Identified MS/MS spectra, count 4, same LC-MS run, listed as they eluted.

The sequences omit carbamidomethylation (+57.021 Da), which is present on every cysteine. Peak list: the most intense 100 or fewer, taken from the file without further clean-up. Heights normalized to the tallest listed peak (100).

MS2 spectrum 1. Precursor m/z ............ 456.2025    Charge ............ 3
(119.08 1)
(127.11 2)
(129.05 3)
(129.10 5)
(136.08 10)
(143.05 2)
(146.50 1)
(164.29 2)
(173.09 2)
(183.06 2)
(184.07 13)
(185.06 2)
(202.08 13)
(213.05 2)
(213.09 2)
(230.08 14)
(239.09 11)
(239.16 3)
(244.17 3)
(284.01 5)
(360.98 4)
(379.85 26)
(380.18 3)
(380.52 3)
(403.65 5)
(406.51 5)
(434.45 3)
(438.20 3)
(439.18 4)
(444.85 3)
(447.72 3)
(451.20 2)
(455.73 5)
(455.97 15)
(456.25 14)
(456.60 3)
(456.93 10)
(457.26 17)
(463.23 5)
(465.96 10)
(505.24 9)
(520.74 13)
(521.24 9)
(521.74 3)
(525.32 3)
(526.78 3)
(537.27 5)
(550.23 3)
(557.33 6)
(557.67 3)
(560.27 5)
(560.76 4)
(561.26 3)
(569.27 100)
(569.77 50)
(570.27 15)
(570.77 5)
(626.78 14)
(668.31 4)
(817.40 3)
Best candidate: NDPDKEYNM[+15.9949]PK
Probability: 99%
Other contenders: -
Calculated mass: 1365.5871 Da; Bond coverage: 7 of 10; Order taken from the database: K5-E6, N8-M9, P10-K11
Fragment ions: 244.17 [y2+]; 505.24 [y4+]; 668.31 [y5+]; 463.23 [y7++]; 520.74 [y8++]; 569.27 [y9++]; 379.85 [y9+++]; 626.78 [y10++]; 230.08 [b2+]; 129.10 [y1-H2O+]; 537.27 [y9-CH4SO++]; 560.27 [y9-H2O++]; 560.76 [y9-NH3++]; 213.05 [b2-NH3+]; 202.08 [a2+]; 213.09 [int DP]; 136.08 [immonium Y]; 380.18 [y9+++ iso1]; 380.52 [y9+++ iso2]; 521.24 [y8++ iso1]; 561.26 [y9-NH3++ iso1]; 569.77 [y9++ iso1]; 570.27 [y9++ iso2]; 570.77 [y9++ iso3]

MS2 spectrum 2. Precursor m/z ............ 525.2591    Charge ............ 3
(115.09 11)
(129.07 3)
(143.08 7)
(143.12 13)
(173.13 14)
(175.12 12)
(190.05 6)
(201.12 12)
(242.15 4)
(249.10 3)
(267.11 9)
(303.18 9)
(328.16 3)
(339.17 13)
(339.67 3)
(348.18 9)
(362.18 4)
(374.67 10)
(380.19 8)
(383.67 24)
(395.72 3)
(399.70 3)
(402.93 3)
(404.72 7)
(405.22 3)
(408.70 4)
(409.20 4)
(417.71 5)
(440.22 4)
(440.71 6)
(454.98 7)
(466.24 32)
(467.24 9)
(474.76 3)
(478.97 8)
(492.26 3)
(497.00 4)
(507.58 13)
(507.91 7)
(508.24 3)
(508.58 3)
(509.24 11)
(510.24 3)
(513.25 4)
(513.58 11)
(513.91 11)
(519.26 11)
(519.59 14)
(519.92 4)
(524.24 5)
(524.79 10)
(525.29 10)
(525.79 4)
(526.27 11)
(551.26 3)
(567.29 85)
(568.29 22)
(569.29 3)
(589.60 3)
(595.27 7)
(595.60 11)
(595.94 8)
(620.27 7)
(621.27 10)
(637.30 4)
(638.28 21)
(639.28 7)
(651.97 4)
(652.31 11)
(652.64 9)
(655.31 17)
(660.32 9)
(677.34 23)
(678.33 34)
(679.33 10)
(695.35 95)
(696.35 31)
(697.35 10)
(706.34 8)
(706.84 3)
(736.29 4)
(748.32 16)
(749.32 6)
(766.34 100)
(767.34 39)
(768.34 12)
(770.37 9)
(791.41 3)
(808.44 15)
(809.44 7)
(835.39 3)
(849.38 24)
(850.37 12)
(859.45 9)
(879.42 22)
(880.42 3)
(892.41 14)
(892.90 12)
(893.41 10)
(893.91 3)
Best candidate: EHIEQ[+0.9840]QIQTYQR
Probability: 90%
Other contenders: EHIEQQ[+0.9840]IQTYQR (10%)
The site of the modification is ambiguous.
Calculated mass: 1572.7532 Da; Bond coverage: 10 of 11; Order taken from the database: E1-H2
Fragment ions (best match): 175.12 [y1+]; 303.18 [y2+]; 466.24 [y3+]; 567.29 [y4+]; 695.35 [y5+]; 348.18 [y5++]; 808.44 [y6+]; 404.72 [y6++]; 267.11 [b2+]; 380.19 [b3+]; 509.24 [b4+]; 638.28 [b5+]; 766.34 [b6+]; 383.67 [b6++]; 879.42 [b7+]; 440.22 [b7++]; 677.34 [y5-H2O+]; 678.33 [y5-NH3+]; 339.17 [y5-H2O++]; 791.41 [y6-NH3+]; 395.72 [y6-H2O++]; 249.10 [b2-H2O+]; 362.18 [b3-H2O+]; 620.27 [b5-H2O+]; 748.32 [b6-H2O+]; 374.67 [b6-H2O++]; 519.26 [p-H2O+++]; 519.59 [p-NH3+++]; 242.15 [int QI]; 339.67 [y5-H2O++ iso1]; 405.22 [y6++ iso1]; 467.24 [y3+ iso1]; 510.24 [b4+ iso1]; 519.92 [p-NH3+++ iso1]; 568.29 [y4+ iso1]; 569.29 [y4+ iso2]; 679.33 [y5-NH3+ iso1]; 696.35 [y5+ iso1]; 697.35 [y5+ iso2]; 749.32 [b6-H2O+ iso1]; 767.34 [b6+ iso1]; 768.34 [b6+ iso2]; 809.44 [y6+ iso1]; 880.42 [b7+ iso1]

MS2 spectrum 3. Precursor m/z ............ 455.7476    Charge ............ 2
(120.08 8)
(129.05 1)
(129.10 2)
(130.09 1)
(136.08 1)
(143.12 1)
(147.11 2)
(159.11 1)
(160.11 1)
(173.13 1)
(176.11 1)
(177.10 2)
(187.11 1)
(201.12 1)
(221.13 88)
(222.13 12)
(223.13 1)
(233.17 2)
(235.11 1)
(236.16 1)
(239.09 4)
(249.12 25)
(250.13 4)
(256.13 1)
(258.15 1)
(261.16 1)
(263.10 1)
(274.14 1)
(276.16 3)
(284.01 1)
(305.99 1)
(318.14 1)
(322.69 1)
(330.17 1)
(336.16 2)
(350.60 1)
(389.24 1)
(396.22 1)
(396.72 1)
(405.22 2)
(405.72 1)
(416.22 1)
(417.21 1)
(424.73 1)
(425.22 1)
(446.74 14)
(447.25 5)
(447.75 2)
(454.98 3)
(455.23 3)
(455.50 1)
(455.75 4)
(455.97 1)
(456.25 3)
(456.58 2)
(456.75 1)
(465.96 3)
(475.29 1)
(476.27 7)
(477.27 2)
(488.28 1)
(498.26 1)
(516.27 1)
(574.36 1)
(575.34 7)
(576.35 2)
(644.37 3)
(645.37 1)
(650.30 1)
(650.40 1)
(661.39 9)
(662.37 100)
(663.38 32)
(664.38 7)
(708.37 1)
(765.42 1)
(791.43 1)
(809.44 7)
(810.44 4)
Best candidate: TFSVSLQ[+0.9840]K
Probability: 99%
Other contenders: -
Calculated mass: 909.4807 Da; Bond coverage: 7 of 7; Order taken from the database: none
Fragment ions: 147.11 [y1+]; 276.16 [y2+]; 389.24 [y3+]; 476.27 [y4+]; 575.34 [y5+]; 662.37 [y6+]; 809.44 [y7+]; 405.22 [y7++]; 249.12 [b2+]; 336.16 [b3+]; 129.10 [y1-H2O+]; 130.09 [y1-NH3+]; 258.15 [y2-H2O+]; 644.37 [y6-H2O+]; 322.69 [y6-H2O++]; 791.43 [y7-H2O+]; 396.22 [y7-H2O++]; 318.14 [b3-H2O+]; 221.13 [a2+]; 446.74 [p-H2O++]; 159.11 [int SV-CO]; 173.13 [int SL-CO]; 187.11 [int SV]; 201.12 [int SL]; 235.11 [int FS]; 256.13 [int SVS-H2O]; 274.14 [int SVS]; 330.17 [int SLQ[+0.9840]]; 120.08 [immonium F]; 222.13 [a2+ iso1]; 223.13 [a2+ iso2]; 250.13 [b2+ iso1]; 396.72 [y7-H2O++ iso1]; 405.72 [y7++ iso1]; 447.25 [p-H2O++ iso1]; 447.75 [p-H2O++ iso2]; 477.27 [y4+ iso1]; 576.35 [y5+ iso1]; 645.37 [y6-H2O+ iso1]; 663.38 [y6+ iso1]; 664.38 [y6+ iso2]; 810.44 [y7+ iso1]

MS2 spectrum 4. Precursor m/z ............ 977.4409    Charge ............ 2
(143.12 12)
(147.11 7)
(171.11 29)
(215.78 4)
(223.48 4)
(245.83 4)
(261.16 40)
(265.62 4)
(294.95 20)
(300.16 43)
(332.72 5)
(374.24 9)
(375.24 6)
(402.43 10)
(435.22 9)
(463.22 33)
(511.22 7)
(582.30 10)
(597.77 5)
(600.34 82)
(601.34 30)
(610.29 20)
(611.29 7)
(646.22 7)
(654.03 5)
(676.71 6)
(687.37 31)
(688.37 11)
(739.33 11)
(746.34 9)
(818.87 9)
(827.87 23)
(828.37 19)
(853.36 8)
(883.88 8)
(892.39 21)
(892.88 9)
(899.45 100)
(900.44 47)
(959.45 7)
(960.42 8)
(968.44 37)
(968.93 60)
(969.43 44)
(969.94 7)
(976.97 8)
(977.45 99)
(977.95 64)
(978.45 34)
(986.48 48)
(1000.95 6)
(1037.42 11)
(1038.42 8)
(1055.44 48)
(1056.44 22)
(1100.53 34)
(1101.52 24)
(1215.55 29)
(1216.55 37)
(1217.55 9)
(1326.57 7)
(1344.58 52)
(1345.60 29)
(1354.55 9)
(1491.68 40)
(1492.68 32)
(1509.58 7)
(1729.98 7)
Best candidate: AVEYFQ[+0.9840]DNSPDSPELNK
Probability: 99%
Other contenders: -
Calculated mass: 1952.8640 Da; Bond coverage: 13 of 16; Order taken from the database: A1-V2, P10-D11, P13-E14
Fragment ions: 147.11 [y1+]; 261.16 [y2+]; 374.24 [y3+]; 600.34 [y5+]; 687.37 [y6+]; 899.45 [y8+]; 986.48 [y9+]; 1100.53 [y10+]; 1215.55 [y11+]; 1344.58 [y12+]; 1491.68 [y13+]; 746.34 [y13++]; 827.87 [y14++]; 892.39 [y15++]; 171.11 [b2+]; 300.16 [b3+]; 463.22 [b4+]; 610.29 [b5+]; 739.33 [b6+]; 1055.44 [b9+]; 1354.55 [b12+]; 1326.57 [y12-H2O+]; 818.87 [y14-H2O++]; 883.88 [y15-NH3++]; 1037.42 [b9-H2O+]; 143.12 [a2+]; 435.22 [a4+]; 582.30 [a5+]; 968.44 [p-H2O++]; 968.93 [p-NH3++]; 977.45 [p++]; 601.34 [y5+ iso1]; 611.29 [b5+ iso1]; 688.37 [y6+ iso1]; 828.37 [y14++ iso1]; 900.44 [y8+ iso1]; 977.95 [p++ iso1]; 978.45 [p++ iso2]; 1038.42 [b9-H2O+ iso1]; 1056.44 [b9+ iso1]; 1101.52 [y10+ iso1]; 1216.55 [y11+ iso1]; 1217.55 [y11+ iso2]; 1492.68 [y13+ iso1]

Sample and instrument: Source species: Homo sapiens. The sample was digested using trypsin. Which fragmentation method? HCD.